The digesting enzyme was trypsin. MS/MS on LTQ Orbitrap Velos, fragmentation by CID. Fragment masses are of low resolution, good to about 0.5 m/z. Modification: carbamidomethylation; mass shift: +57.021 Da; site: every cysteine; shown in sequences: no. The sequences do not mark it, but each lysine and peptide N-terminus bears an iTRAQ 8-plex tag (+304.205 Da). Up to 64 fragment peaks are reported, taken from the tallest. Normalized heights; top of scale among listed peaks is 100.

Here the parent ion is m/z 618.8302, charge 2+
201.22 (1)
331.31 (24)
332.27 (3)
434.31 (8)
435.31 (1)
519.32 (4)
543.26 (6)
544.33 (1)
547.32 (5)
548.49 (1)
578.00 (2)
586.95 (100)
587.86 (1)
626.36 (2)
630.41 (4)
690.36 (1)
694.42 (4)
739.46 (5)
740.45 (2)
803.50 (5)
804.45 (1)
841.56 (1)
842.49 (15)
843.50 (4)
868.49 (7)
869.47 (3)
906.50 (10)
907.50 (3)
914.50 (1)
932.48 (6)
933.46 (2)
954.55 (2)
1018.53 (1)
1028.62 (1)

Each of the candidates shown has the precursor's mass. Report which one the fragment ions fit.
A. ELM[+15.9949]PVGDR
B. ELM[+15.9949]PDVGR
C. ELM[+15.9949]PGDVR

B
A count of matched b and y ions gives 6 for A, 8 for B and 6 for C.

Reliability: high, 99%
Peak annotations: 331.31 is y3, 434.31 is b1, 435.31 is b1 M+1, 519.32 is a2, 543.26 is y5, 544.33 is y5 M+1, 547.32 is b2, 548.49 is b2 M+1, 694.42 is b3, 803.50 is y7, 804.45 is y7 M+1, 906.50 is b5, 907.50 is b5 M+1